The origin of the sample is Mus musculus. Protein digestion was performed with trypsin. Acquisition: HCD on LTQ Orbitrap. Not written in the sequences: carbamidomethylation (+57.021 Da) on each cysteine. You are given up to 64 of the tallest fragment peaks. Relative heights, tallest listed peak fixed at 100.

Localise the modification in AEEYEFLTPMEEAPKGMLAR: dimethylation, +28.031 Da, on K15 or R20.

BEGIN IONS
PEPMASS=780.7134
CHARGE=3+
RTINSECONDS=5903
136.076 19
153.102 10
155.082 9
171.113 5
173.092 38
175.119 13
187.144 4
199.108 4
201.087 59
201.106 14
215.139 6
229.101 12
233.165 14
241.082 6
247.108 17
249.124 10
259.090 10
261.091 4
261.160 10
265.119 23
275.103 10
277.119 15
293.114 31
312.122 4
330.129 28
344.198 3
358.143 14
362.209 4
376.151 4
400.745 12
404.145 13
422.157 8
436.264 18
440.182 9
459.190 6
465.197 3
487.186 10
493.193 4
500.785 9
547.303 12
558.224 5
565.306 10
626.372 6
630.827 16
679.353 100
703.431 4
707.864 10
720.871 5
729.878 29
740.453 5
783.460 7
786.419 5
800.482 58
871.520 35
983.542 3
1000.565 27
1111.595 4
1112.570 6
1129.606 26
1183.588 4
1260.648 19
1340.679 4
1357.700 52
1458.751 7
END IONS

The fragment evidence, y1 at 175.119 and y5 at 547.303, agrees with K15 but not with R20. The site of modification is K15; the peptide is AEEYEFLTPMEEAPK(+28.03)GMLAR.

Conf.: 0.90
Matched peaks:
- 175.119: y1
- 547.303: y5
- 703.431: y6
- 800.482: y7
- 400.745: y7^2+
- 871.520: y8
- 436.264: y8^2+
- 1000.565: y9
- 500.785: y9^2+
- 1129.606: y10
- 565.306: y10^2+
- 1260.648: y11
- 630.827: y11^2+
- 1357.700: y12
- 679.353: y12^2+
- 1458.751: y13
- 729.878: y13^2+
- 786.419: y14^2+
- 201.087: b2
- 330.129: b3
- 493.193: b4
- 783.460: y7-NH3
- 983.542: y9-NH3
- 1111.595: y10-H2O
- 1112.570: y10-NH3
- 1340.679: y12-NH3
- 720.871: y13-H2O^2+
- 312.122: b3-H2O
- 173.092: a2
- 465.197: a4
- 171.113: internal TP-CO
- 187.144: internal LT-CO
- 199.108: internal TP
- 201.106: internal PM-CO
- 215.139: internal LT
- 229.101: internal PM
- 233.165: internal FL-CO
- 249.124: internal EF-CO
- 261.091: internal ME
- 261.160: internal FL
- 265.119: internal EY-CO
- 275.103: internal EY-H2O
- 277.119: internal EF
- 293.114: internal EY
- 344.198: internal FLT-H2O
- 358.143: internal PME
- 362.209: internal FLT
- 404.145: internal EEY-H2O
- 422.157: internal EEY
- 440.182: internal YEF
- 459.190: internal TPME
- 487.186: internal PMEE
- 558.224: internal PMEEA
- 626.372: internal PK(+28.03)GMLA
- 136.076: Imm-Y